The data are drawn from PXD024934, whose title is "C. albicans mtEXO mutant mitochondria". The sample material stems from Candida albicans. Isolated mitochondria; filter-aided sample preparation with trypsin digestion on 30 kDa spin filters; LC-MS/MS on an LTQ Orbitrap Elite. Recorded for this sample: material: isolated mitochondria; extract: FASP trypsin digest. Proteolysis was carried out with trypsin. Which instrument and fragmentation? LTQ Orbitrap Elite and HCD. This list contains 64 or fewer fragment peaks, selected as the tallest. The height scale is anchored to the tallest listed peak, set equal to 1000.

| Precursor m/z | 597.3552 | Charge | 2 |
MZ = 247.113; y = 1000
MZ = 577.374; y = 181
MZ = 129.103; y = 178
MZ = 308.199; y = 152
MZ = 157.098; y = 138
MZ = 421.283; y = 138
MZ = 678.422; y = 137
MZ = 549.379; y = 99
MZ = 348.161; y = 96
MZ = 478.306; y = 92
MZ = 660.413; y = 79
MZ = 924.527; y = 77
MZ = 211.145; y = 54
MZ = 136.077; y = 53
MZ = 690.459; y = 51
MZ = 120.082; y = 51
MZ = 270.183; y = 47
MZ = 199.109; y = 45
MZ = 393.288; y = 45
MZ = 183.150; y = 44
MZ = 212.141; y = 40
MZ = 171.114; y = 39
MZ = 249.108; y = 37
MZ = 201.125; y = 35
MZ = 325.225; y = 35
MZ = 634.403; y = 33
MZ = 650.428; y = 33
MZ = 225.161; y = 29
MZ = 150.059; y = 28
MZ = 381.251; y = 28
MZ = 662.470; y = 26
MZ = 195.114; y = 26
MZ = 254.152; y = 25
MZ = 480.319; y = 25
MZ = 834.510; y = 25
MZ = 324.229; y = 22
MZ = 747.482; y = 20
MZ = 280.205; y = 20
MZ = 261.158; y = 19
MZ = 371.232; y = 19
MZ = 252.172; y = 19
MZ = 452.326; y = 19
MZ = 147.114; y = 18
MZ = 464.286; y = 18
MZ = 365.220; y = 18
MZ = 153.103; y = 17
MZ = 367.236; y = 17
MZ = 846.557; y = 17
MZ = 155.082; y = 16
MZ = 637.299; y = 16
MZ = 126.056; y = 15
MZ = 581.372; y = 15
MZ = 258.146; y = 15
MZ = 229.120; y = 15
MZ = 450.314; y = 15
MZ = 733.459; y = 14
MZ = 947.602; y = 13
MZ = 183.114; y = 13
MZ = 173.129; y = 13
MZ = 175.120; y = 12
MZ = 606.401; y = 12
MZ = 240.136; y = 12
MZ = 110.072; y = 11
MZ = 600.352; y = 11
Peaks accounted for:
ion	m/z
y1 +M	150.059
y2 +P	247.113
y3 +T	348.161
y9	924.527
b2 +GV	157.098
b3 +L	270.183
b4 +P	367.236
b5 +P	464.286
b6 +L	577.374
b7 +L	690.459
b8 +G	747.482
b9 +V	846.557
b10 +T	947.602
b3-H2O	252.172
a2	129.103
a6	549.379
internal LG	171.114
internal VT-CO	173.129
internal VT-H2O	183.114
internal LP-CO	183.150
internal PP	195.114
internal TP	199.109
internal VT	201.125
internal LP	211.145
internal GVT-H2O	240.136
internal GVT	258.146
internal LPP	308.199
internal PLL	324.229
internal LGVT	371.232
internal PLLG	381.251
internal LPPL	421.283
internal PPLLG	478.306
internal PLLGV	480.319
internal PLLGVT	581.372
Possible sequences:
1. GVLPPLLGVTPM 0.99
Cleavages seen: 10 of 11
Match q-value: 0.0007
From protein: Mitochondrial thiamine pyrophosphate carrier 1 (CRC1, Q5A967)
Position in protein: 66-77
Species: Candida albicans
Measured neutral mass: 1192.696 Da
Stretches of unproven order: G1-V2